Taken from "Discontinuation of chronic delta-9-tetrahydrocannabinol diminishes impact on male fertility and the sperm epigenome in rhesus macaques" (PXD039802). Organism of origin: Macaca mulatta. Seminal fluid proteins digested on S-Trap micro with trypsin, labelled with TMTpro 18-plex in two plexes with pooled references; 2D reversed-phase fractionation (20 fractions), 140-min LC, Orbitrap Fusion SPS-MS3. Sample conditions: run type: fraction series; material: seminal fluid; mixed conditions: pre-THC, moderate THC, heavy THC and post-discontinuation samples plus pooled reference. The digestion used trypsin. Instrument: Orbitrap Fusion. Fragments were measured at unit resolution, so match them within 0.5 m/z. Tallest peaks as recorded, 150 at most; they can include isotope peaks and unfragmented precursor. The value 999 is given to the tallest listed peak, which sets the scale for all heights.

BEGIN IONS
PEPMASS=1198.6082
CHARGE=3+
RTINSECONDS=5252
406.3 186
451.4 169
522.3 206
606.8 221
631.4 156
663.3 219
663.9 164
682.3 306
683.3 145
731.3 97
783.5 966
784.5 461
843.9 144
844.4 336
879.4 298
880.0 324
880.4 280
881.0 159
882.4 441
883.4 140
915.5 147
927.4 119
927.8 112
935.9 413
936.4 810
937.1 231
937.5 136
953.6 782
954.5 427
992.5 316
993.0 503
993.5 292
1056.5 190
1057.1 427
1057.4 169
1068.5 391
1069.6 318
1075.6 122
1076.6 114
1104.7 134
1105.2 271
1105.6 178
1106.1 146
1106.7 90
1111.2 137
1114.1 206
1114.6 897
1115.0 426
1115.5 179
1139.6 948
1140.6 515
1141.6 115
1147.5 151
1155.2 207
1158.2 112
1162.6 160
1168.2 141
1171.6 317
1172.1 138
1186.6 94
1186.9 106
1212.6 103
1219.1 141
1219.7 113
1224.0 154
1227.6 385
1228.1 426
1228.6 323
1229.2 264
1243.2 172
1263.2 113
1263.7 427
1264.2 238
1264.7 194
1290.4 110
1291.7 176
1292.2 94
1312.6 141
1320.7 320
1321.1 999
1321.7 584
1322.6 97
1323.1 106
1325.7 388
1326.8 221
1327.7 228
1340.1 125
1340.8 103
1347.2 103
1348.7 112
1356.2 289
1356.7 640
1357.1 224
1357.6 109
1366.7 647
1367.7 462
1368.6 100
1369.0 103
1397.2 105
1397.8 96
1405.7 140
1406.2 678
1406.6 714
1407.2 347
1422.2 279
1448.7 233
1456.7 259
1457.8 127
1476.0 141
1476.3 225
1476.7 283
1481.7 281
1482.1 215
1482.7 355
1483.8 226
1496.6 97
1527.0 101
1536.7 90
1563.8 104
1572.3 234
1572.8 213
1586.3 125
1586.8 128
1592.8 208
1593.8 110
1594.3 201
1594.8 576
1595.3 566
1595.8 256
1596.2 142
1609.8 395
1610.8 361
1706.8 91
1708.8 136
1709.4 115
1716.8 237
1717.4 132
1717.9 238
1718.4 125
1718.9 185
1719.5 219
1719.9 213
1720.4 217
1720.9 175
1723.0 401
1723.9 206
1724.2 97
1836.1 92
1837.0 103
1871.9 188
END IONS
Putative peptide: (+304.21)-TPGAVNAC(+57.02)HISC(+57.02)NALLQ(+0.98)DNIADAVTC(+57.02)AK(+304.21) [45%]; or (+304.21)-TPGAVNAC(+57.02)HISC(+57.02)NALLQDN(+0.98)IADAVTC(+57.02)AK(+304.21) [35%]; or (+304.21)-TPGAVNAC(+57.02)HISC(+57.02)N(+0.98)ALLQDNIADAVTC(+57.02)AK(+304.21) [10%]
Too few site-determining ions to place the modification firmly.
Source protein: Lysozyme C (LYZ, P30201)
Precursor neutral mass: 3592.803 Da
Ion assignments (first sequence): 451.4 = y1, 522.3 = y2, 682.3 = y3, 783.5 = y4, 882.4 = y5, 953.6 = y6, 1068.5 = y7, 1139.6 = y8, 1366.7 = y10, 1610.8 = y12, 1723.9 = y13, 1340.1 = y21^2, 1482.7 = y24^2, 1594.8 = y27^2, 406.3 = b1, 631.4 = b4, 915.5 = b7, 1075.6 = b8, 1212.6 = b9, 1325.7 = b10, 1572.8 = b12, 843.9 = b13^2, 879.4 = b14^2, 936.4 = b15^2, 992.5 = b16^2, 1057.1 = b17^2, 1114.6 = b18^2, 1171.6 = b19^2, 1228.1 = b20^2, 1263.7 = b21^2, 1321.1 = b22^2, 1356.7 = b23^2, 1406.6 = b24^2, 1456.7 = b25^2, 1536.7 = b26^2, 1572.3 = b27^2, 1348.7 = y10-H2O, 1592.8 = y12-H2O, 1706.8 = y13-NH3, 683.3 = y3 isotope, 784.5 = y4 isotope, 883.4 = y5 isotope, 954.5 = y6 isotope, 1069.6 = y7 isotope, 1140.6 = y8 isotope, 1326.8 = b10 isotope, 1367.7 = y10 isotope